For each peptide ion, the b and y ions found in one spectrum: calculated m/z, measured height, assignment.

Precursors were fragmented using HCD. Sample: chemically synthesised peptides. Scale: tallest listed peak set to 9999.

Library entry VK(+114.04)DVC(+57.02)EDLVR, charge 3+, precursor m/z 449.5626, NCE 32
mz:175.119 int:8197 (y1)
mz:274.187 int:3501 (y2)
mz:342.214 int:1100 (b2)
mz:387.271 int:6899 (y3)
mz:457.241 int:4699 (b3)
mz:502.298 int:9999 (y4)
mz:556.309 int:4199 (b4)
mz:631.341 int:8300 (y5)
mz:716.340 int:1100 (b5)
mz:791.372 int:1999 (y6)

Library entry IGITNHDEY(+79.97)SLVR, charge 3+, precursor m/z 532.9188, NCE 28
mz:171.113 int:700 (b2)
mz:175.119 int:500 (y1)
mz:549.734 int:1200 (y8²⁺)
mz:606.756 int:900 (y9²⁺)
mz:657.280 int:3000 (y10²⁺)
mz:713.822 int:1899 (y11²⁺)
mz:717.333 int:300 (y5)
mz:742.332 int:9999 (y12²⁺)
mz:846.376 int:300 (y6)
mz:961.403 int:900 (y7)
mz:1098.462 int:300 (y8)

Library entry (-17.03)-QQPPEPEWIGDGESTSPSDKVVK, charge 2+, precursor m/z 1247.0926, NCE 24
mz:147.113 int:300 (y1)
mz:246.181 int:500 (y2)
mz:337.151 int:600 (b3)
mz:345.250 int:300 (y3)
mz:473.345 int:1000 (y4)
mz:563.246 int:900 (b5)
mz:772.456 int:1200 (y7)
mz:789.341 int:700 (b7)
mz:852.926 int:200 (y16²⁺)
mz:859.488 int:600 (y8)
mz:960.536 int:300 (y9)
mz:965.973 int:5698 (y18²⁺)
mz:975.421 int:1000 (b8)
mz:1047.568 int:600 (y10)
mz:1088.505 int:1200 (b9)
mz:1127.547 int:9999 (y21²⁺)
mz:1174.040 int:400 (b22²⁺)
mz:1233.632 int:4099 (y12)
mz:1260.553 int:400 (b11)
mz:1348.659 int:400 (y13)
mz:1405.681 int:2400 (y14)
mz:1518.765 int:800 (y15)
mz:1704.844 int:400 (y16)
mz:1930.939 int:500 (y18)

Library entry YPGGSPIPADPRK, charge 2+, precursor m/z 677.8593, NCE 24
mz:147.113 int:300 (y1)
mz:400.267 int:9999 (y3)
mz:462.198 int:500 (b5)
mz:547.801 int:500 (y11²⁺)
mz:596.328 int:600 (y12²⁺)
mz:672.335 int:1100 (b7)
mz:683.383 int:800 (y6)
mz:893.520 int:600 (y8)
mz:955.452 int:8100 (b10)
mz:1094.595 int:300 (y11)
mz:1208.606 int:100 (b12)

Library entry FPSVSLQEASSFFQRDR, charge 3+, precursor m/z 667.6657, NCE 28
mz:175.119 int:800 (y1)
mz:245.128 int:1600 (b2)
mz:332.160 int:700 (b3)
mz:431.229 int:300 (b4)
mz:518.261 int:100 (b5)
mz:521.757 int:100 (y8²⁺)
mz:557.275 int:800 (y9²⁺)
mz:621.797 int:700 (y10²⁺)
mz:685.826 int:1700 (y11²⁺)
mz:742.368 int:1600 (y12²⁺)
mz:785.884 int:7499 (y13²⁺)
mz:835.418 int:2900 (y14²⁺)
mz:878.934 int:9999 (y15²⁺)
mz:913.939 int:200 (b16²⁺)
mz:927.461 int:2199 (y16²⁺)

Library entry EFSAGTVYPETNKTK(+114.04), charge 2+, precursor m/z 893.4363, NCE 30
mz:277.118 int:600 (b2)
mz:364.150 int:600 (b3)
mz:435.187 int:200 (b4)
mz:466.246 int:400 (y7²⁺)
mz:490.298 int:700 (y3)
mz:492.209 int:200 (b5)
mz:547.777 int:300 (y8²⁺)
mz:593.257 int:300 (b6)
mz:604.341 int:600 (y4)
mz:692.325 int:300 (b7)
mz:705.389 int:1000 (y5)
mz:834.432 int:400 (y6)
mz:855.388 int:200 (b8)
mz:931.484 int:9999 (y7)
mz:1094.548 int:6699 (y8)
mz:1193.616 int:1600 (y9)
mz:1294.664 int:700 (y10)
mz:1351.685 int:1300 (y11)
mz:1422.722 int:300 (y12)
mz:1509.754 int:300 (y13)